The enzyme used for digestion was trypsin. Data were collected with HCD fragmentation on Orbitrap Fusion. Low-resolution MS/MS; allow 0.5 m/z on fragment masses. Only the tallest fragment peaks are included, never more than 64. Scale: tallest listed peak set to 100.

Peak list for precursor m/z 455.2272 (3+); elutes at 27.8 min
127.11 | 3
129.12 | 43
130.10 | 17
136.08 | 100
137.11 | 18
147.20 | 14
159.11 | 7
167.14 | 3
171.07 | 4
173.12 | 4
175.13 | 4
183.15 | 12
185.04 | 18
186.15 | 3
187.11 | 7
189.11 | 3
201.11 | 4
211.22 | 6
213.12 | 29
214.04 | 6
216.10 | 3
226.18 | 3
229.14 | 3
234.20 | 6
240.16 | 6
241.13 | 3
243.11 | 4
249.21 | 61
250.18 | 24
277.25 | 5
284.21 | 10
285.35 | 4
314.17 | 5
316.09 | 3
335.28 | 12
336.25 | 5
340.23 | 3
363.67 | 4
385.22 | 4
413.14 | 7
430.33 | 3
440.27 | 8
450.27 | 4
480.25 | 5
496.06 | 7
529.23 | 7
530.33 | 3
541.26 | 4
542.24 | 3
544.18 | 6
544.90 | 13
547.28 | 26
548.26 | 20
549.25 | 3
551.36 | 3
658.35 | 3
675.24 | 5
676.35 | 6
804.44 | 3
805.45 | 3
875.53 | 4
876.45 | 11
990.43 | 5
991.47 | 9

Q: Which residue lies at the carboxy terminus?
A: Lysine, i.e. K.

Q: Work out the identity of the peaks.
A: 147.20 y1 +K | 234.20 y2 +S | 335.28 y3 +T | 450.27 y4 +D | 547.28 y5 +P | 804.44 y7 +EK | 875.53 y8 +A | 990.43 y9 +D | 277.25 b2 +YI | 129.12 y1-H2O | 249.21 a2 | 136.08 immonium Y

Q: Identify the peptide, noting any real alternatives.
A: YIPDAEKPDTSK
Confidence: confident, 99%

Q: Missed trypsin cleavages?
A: Zero.

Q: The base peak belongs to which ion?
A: The peak at m/z 136.08 belongs to immonium Y, i.e. the immonium ion of tyrosine.